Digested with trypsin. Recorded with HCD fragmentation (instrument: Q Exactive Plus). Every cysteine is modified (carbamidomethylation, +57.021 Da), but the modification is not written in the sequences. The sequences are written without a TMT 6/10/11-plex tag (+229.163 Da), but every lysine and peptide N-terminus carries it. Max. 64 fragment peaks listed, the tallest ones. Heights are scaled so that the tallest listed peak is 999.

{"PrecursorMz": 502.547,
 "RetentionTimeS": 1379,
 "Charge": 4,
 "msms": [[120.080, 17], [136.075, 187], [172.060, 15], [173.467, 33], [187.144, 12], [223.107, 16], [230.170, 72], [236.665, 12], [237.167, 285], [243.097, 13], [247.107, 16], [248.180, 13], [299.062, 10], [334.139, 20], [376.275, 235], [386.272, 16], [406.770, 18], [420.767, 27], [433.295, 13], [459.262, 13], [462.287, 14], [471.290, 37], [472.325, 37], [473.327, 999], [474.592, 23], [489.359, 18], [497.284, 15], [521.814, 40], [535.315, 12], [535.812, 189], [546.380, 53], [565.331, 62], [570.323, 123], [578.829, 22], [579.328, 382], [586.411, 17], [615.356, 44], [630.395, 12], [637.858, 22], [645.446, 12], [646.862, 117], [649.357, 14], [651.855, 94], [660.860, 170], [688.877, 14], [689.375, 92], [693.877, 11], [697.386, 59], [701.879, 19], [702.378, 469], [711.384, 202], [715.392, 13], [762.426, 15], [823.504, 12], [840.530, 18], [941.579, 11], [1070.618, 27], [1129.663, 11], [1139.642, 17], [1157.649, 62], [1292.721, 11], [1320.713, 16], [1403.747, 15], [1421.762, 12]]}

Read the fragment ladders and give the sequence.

With a charge of 4+, the precursor at m/z 502.547 amounts to 2006.159 Da as a neutral molecule.

Take water plus a proton (19.018) as the start and read the y series from the C-terminus:
y1 376.275: +357.257 = K(+229.16)
y2 473.327: +97.052 = P
y3 586.411: +113.084 = L/I
Remaining mass between the last y ion and MH+: 1420.76 = residues left unassigned

Take a proton (1.007) as the start and read the b series from the N-terminus:
b1 386.272: +385.265 = R with the terminal +229.16
b3 630.395: +244.123 = a gap that may be F + P, or L/I + M (this step gives no order)
b5 840.530: +210.135 = a gap that may be L/I + P (this step gives no order)
b6 941.579: +101.049 = T
b7 1070.618: +129.039 = E
b8 1157.649: +87.031 = S
b9 1320.713: +163.064 = Y
b10 1421.762: +101.049 = T
End of the b ladder to MH+ - H2O: 567.39 = residues left unassigned

Together the steps give R[gap 244.123][gap 210.135]TESYTLPK, with each open stretch written as its mass. Mass does not tell L from I, so L stands for either.

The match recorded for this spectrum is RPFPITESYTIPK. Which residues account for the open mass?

PF accounts for the 244.123 gap (calc. 244.121).
PI accounts for the 210.135 gap (calc. 210.137).
Whole peptide: calculated 2006.161 Da, measured 2006.159.

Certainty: 99%
Interpreted peaks:
376.275  y1
473.327  y2
237.167  y2²⁺
586.411  y3
386.272  b1
630.395  b3
840.530  b5
420.767  b5²⁺
941.579  b6
471.290  b6²⁺
1070.618  b7
535.812  b7²⁺
1157.649  b8
579.328  b8²⁺
1320.713  b9
660.860  b9²⁺
1421.762  b10
711.384  b10²⁺
823.504  b5-NH3
462.287  b6-H2O²⁺
1139.642  b8-H2O
570.323  b8-H2O²⁺
651.855  b9-H2O²⁺
1403.747  b10-H2O
702.378  b10-H2O²⁺
1292.721  a9
459.262  internal FPIT
120.080  imm. F
136.075  imm. Y
230.170  intact tag